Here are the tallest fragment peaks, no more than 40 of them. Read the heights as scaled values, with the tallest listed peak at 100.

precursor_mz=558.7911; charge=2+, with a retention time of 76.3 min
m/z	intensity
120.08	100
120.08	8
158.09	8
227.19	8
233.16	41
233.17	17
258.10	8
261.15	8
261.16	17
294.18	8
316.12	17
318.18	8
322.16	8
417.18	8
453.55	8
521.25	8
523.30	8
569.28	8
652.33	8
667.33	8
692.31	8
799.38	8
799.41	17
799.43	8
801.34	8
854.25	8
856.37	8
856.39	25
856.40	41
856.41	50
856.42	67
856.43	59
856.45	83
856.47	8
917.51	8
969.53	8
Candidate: FLGFEQTFK (0.99)
Modifications: none | Theoretical neutral mass: 1115.5651 Da | Mass error: +2.2 ppm | Explained intensity: 25% | Measured neutral mass: 1115.568 Da | Order not shown by the fragments: F1-L2, Q6-T7, F8-K9
Peak identities:
120.08	100	?
120.08	8	Imm-F
158.09	8	?
227.19	8	?
233.16	41	a2
233.17	17	?
258.10	8	?
261.15	8	?
261.16	17	b2
294.18	8	y2
316.12	17	?
318.18	8	b3
322.16	8	?
417.18	8	?
453.55	8	?
521.25	8	?
523.30	8	y4
569.28	8	?
652.33	8	y5
667.33	8	?
692.31	8	?
799.38	8	?
799.41	17	y6
799.43	8	?
801.34	8	?
854.25	8	?
856.37	8	?
856.39	25	?
856.40	41	?
856.41	50	?
856.42	67	y7
856.43	59	?
856.45	83	?
856.47	8	?
917.51	8	?
969.53	8	?

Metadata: Protease used: trypsin. Mass spectrometer used: TripleTOF 5600.